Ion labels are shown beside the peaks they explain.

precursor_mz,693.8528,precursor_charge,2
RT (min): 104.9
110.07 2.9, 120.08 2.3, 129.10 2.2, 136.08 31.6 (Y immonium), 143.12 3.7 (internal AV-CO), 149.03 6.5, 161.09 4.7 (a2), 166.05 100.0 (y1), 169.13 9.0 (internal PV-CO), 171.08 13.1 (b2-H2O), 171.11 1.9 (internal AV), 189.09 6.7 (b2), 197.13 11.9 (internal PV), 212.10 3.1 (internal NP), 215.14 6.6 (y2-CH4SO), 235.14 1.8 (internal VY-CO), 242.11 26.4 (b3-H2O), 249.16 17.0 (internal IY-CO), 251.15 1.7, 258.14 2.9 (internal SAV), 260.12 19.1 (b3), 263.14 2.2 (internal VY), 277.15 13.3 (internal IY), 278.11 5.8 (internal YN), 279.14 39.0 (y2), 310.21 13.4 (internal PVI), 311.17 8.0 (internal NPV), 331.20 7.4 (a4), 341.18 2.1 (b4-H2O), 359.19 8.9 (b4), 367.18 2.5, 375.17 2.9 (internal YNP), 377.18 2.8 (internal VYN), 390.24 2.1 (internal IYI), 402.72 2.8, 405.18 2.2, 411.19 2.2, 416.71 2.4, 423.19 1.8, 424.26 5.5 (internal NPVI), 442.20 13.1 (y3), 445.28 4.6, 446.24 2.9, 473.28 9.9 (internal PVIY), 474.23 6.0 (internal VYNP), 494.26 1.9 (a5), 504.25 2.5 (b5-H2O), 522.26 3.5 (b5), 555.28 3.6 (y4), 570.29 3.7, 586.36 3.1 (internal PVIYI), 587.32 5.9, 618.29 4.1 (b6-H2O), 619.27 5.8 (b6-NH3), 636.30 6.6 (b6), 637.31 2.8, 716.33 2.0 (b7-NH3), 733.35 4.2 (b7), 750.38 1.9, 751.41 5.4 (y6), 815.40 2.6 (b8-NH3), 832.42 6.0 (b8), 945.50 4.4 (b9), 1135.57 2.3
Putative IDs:
  TSAVYNPVIYIM(ox) [99%]
PTMs: oxidation on M12 | Share of listed intensity explained: 90% | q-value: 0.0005 | From protein: Rhodopsin (RHO, P02699) | Position in protein: 297-308 | Measured neutral mass: 1385.691 Da | Termini: one end was not made by the enzyme

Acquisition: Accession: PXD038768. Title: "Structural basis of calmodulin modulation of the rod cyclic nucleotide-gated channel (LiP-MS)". The sample was taken from Bos taurus. Limited proteolysis coupled to mass spectrometry (LiP-MS) was used to map structural changes in the rod cyclic nucleotide-gated channel when it binds calmodulin, directly in native bovine rod outer segment membranes. Membrane suspensions were incubated with increasing amounts of calmodulin (0-3 ug) and briefly digested with proteinase K (LiP), or mock-treated with water as trypsin-only controls, in quadruplicates. Sample conditions: material: rod outer segment membranes. Digestion protease: trypsin. Precursors were fragmented using HCD; instrument: Orbitrap Exploris 480.